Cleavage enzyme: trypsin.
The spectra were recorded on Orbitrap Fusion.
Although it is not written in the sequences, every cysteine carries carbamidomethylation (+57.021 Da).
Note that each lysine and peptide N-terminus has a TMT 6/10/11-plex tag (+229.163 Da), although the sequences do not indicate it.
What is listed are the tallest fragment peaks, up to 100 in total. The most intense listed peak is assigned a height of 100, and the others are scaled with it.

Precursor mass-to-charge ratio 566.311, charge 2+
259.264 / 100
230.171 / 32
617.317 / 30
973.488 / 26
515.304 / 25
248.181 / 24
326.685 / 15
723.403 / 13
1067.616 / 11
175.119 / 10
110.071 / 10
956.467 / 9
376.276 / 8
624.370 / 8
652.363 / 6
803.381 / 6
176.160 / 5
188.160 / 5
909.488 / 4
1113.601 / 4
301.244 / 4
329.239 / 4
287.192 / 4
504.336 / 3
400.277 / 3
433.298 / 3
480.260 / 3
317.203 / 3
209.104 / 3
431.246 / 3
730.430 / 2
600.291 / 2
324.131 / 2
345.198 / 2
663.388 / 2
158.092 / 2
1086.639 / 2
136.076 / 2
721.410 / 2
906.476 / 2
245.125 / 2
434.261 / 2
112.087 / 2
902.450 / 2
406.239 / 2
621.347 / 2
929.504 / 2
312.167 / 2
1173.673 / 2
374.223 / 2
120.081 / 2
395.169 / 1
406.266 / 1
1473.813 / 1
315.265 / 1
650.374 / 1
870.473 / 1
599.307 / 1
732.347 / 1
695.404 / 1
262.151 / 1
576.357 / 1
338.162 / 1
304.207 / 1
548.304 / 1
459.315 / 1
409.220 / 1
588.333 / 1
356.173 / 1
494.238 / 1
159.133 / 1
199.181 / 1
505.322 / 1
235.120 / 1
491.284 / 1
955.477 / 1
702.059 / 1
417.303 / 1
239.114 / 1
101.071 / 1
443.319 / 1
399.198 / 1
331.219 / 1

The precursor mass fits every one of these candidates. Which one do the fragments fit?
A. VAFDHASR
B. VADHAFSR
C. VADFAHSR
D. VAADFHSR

The answer is VADHAFSR, option B. Ion matches (b and y): 7 for A, 14 for B, 9 for C and 7 for D.

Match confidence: 99%
Ions assigned: intact tag (230.171), y5 (617.317), b3 (515.304), b4^2 (326.685), b5 (723.403), y1 (175.119), H immonium (110.071), a4 (624.370), b4 (652.363), y7 (803.381), a1 (301.244), b1 (329.239), b2 (400.277), y4 (480.260), y5-NH3 (600.291), internal-ADH (324.131), y1-NH3 (158.092), y2-NH3 (245.125), R-NH3 immonium (112.087), F immonium (120.081), internal-ADHA (395.169), b6 (870.473), y5-H2O (599.307), y6 (732.347), a5 (695.404), y2 (262.151), y3 (409.220), internal-HAF (356.173)